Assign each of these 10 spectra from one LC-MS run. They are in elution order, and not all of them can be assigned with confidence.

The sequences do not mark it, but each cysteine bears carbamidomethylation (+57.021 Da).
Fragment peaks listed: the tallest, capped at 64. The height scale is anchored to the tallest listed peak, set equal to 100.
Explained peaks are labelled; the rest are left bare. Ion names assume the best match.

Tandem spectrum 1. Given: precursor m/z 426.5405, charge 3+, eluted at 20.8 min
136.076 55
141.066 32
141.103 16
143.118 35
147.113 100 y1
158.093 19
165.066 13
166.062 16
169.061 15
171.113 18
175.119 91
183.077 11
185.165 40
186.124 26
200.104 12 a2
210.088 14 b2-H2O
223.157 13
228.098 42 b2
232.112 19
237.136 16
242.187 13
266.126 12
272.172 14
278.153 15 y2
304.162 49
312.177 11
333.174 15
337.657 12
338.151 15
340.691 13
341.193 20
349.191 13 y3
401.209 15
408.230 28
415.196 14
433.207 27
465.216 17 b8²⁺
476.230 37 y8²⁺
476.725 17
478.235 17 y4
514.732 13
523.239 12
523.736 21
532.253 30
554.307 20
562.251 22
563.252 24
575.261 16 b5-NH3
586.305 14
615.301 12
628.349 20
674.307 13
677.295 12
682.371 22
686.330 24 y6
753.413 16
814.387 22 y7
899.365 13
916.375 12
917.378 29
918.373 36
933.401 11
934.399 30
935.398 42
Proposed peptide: (ac)-ANVHQAHEAMK
Posterior probability: 0.80

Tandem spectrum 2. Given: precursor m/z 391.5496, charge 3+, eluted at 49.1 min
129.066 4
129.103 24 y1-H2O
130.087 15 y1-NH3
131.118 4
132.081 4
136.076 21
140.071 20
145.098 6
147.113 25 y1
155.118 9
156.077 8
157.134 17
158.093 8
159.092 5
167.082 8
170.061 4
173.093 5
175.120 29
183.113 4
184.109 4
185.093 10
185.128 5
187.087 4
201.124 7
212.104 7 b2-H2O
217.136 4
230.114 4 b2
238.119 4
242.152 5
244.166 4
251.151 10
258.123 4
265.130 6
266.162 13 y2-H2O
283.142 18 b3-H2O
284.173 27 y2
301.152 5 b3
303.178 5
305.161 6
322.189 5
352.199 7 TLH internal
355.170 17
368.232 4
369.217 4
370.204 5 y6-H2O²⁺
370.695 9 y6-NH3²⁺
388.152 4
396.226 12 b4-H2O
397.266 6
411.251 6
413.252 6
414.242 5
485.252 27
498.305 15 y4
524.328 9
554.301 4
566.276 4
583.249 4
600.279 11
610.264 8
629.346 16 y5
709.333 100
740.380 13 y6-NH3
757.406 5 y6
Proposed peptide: QTALQMTLHK with an M+2 precursor
Posterior probability: 0.99
Chemical formula: C50H87N15O15S | Share of listed intensity explained: 33% | Residues the ladder does not order: Q1-T2, T7-L8

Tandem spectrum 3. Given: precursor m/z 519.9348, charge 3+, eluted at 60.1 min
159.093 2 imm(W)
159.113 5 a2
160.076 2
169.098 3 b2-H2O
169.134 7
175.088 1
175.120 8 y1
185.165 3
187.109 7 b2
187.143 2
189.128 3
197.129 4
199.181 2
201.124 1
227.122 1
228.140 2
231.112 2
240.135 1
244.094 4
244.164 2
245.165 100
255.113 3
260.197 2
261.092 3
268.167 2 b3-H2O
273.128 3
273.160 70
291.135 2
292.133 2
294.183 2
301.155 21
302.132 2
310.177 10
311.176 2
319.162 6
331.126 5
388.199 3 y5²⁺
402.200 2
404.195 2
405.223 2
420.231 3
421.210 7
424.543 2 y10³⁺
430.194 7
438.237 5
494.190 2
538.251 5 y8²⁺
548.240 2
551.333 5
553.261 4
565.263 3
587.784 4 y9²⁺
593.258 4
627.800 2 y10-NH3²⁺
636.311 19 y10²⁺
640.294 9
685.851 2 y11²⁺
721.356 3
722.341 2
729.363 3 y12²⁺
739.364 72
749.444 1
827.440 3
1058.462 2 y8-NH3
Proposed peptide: VSVPVNADEEWRR with an M+1 precursor
Posterior probability: 0.90
Chemical formula: C67H105N21O22 | Share of listed intensity explained: 14% | From protein: K Homology domain-containing protein (A0A8R2AL38) | Residues the ladder does not order: N6-D8, E9-R12

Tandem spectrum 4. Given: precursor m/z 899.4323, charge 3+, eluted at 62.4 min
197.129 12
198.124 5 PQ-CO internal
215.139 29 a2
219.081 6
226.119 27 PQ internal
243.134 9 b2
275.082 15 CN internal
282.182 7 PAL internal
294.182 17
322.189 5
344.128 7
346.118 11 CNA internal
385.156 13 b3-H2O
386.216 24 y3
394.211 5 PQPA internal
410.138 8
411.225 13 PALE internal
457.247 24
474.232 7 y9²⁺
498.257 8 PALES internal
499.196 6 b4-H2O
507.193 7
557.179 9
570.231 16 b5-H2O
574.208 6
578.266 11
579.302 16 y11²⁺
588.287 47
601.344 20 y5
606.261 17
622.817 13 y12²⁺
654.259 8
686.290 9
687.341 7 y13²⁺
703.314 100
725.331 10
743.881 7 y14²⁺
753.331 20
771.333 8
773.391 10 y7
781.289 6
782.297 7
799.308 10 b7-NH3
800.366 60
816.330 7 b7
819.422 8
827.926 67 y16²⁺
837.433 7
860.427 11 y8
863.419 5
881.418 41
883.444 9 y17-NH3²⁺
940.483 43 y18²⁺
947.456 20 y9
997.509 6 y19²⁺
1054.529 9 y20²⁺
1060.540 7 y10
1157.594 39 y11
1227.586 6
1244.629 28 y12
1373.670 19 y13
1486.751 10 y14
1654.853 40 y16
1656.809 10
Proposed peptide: EICNANNPQPALESPLSSGDSKPNR with an M+1 precursor
Posterior probability: 0.99
Chemical formula: C110H179N35O42S | Share of listed intensity explained: 55% | Residues the ladder does not order: E1-I2, C3-A5, P8-Q9, P10-A11, G19-D20, S21-K22, P23-R25

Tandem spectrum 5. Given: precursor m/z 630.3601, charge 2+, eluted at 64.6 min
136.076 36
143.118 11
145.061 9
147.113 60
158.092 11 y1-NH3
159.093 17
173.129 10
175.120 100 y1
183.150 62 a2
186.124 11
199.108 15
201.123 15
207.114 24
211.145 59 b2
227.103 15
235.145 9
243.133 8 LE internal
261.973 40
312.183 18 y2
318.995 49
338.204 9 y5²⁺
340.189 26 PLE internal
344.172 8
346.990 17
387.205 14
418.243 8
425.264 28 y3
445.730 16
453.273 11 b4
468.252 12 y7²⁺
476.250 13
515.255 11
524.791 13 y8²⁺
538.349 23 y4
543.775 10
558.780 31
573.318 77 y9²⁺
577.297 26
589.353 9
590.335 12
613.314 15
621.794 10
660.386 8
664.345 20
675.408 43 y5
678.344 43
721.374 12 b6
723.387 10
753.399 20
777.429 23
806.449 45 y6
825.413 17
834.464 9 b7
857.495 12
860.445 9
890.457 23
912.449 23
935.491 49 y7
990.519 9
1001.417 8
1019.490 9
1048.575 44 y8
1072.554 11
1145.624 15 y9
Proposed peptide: LPLEMHIIHR with an M+1 precursor
Posterior probability: 0.99
Chemical formula: C57H95N17O13S | Share of listed intensity explained: 47% | From protein: Alpha-carbonic anhydrase domain-containing protein (101738069, A0A8R2AKQ6) | Residues the ladder does not order: none

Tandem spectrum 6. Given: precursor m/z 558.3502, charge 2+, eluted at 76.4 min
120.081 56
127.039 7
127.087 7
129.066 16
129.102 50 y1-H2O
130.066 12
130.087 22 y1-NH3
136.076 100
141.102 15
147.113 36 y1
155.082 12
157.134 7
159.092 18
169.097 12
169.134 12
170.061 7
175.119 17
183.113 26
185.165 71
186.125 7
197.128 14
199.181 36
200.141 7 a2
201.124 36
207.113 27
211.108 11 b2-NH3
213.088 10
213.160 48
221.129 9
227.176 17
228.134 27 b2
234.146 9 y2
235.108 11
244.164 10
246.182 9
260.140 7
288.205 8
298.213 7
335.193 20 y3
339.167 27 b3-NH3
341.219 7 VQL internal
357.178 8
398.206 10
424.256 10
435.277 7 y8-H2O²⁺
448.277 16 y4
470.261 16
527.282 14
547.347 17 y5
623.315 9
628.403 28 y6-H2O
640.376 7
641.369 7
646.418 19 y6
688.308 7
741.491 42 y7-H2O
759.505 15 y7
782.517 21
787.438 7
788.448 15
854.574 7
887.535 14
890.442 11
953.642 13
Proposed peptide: QVQLVVITSK with an M+1 precursor
Posterior probability: 0.90
Also possible: QVQ(deam)LVVITSK (prob. 0.10)
Chemical formula: C50H91N13O15 | Share of listed intensity explained: 30% | Residues the ladder does not order: Q1-V2

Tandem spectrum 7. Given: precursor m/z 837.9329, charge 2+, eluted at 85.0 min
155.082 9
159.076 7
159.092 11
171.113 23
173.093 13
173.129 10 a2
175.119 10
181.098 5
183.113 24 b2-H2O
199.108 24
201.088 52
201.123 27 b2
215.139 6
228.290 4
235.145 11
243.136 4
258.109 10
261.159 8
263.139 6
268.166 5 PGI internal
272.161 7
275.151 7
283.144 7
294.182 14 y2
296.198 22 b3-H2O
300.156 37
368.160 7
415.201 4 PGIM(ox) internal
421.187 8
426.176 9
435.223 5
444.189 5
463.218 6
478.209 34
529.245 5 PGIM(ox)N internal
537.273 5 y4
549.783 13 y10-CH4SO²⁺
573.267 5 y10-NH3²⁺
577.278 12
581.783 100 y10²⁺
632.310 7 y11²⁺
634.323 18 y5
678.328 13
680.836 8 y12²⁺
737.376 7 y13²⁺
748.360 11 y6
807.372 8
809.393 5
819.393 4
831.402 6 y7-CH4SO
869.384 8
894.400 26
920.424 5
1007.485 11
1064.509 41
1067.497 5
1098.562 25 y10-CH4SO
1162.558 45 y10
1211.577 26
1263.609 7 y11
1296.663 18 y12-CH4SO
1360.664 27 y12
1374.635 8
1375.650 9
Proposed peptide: VTIPTPGIM(ox)NPNEFK with an M+1 precursor
Posterior probability: 0.75
Also possible: VTIPTP(ox)GIMNPNEFK with an M+1 precursor (prob. 0.20)
From protein: Farnesoic acid O-methyl transferase domain-containing protein (A0A8R2ALF6)

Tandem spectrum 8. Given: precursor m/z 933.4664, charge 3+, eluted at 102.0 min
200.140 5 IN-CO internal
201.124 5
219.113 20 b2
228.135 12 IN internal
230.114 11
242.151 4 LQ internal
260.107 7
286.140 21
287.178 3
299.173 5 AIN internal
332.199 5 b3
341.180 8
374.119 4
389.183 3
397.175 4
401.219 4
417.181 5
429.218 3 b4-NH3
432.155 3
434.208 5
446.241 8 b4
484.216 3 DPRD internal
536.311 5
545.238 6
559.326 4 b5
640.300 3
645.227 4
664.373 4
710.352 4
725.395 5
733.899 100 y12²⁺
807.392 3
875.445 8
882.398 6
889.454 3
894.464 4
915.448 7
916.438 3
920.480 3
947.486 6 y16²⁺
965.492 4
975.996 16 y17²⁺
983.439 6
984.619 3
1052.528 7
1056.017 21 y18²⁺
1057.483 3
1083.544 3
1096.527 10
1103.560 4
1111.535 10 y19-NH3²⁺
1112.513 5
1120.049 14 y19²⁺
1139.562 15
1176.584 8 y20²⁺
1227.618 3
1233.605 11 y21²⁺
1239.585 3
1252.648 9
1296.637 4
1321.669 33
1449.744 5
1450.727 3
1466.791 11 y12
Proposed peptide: FAINLQCGPNTDPRDDIALHLNFR with an M+1 precursor
Posterior probability: 0.90
Chemical formula: C122H189N37O37S | Share of listed intensity explained: 50% | From protein: Galectin (A0A8R2M687) | Residues the ladder does not order: F1-A2, P9-D12, P13-R24

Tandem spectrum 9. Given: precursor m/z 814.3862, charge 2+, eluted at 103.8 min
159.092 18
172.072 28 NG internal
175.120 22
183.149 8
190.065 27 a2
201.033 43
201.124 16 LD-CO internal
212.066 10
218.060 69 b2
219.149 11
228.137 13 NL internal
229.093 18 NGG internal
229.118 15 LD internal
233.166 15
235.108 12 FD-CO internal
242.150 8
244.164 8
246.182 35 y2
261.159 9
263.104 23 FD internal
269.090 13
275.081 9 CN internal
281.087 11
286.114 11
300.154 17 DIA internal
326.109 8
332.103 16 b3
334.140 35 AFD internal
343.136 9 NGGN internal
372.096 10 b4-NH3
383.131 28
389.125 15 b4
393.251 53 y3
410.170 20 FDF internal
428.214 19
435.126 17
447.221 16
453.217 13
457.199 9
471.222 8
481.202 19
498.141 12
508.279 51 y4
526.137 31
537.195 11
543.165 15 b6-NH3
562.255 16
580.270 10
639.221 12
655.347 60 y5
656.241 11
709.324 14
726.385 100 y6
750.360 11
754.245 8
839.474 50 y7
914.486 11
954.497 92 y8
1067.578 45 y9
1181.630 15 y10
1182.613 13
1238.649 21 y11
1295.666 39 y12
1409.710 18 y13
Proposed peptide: GCNGGNLDIAFDFVK with an M+1 precursor
Posterior probability: 0.99
Chemical formula: C71H107N19O23S | Share of listed intensity explained: 66% | From protein: TIN-ag-RP (100144548, A0MA79) | Residues the ladder does not order: G1-C2, V14-K15

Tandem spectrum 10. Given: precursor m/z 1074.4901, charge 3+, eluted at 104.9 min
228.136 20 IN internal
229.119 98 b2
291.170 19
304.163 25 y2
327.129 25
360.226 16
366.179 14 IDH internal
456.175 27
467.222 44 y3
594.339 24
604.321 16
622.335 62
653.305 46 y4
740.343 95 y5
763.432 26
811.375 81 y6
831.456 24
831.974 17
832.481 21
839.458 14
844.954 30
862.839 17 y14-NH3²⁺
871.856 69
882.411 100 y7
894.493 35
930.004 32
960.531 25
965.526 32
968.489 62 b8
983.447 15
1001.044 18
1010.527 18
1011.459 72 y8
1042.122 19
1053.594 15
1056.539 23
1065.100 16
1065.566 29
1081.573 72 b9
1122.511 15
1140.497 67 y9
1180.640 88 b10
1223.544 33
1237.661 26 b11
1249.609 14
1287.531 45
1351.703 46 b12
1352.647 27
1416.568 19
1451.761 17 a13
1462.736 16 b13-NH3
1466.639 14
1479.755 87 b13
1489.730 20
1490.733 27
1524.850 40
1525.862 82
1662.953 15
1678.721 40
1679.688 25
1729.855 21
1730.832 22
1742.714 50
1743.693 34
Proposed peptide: VEINFIDHIVGNQPEN(deam)EMEEAASWYER with an M+1 precursor
Posterior probability: 0.80
Also possible: VEINFIDHIVGNQPENEMEEAASWYER with an M+2 precursor (prob. 0.05)
From protein: 4-hydroxyphenylpyruvate dioxygenase (A0A8R2G765)

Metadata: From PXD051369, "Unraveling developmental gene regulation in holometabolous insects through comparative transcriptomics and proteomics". Sample origin: Bombyx mori. Sample details: material: whole animal; time: pupa, day 3 post-pupation; stage: pupa. Proteolysis was carried out with trypsin. The peptide ions were fragmented by HCD; the mass spectrometer was Orbitrap Exploris 480.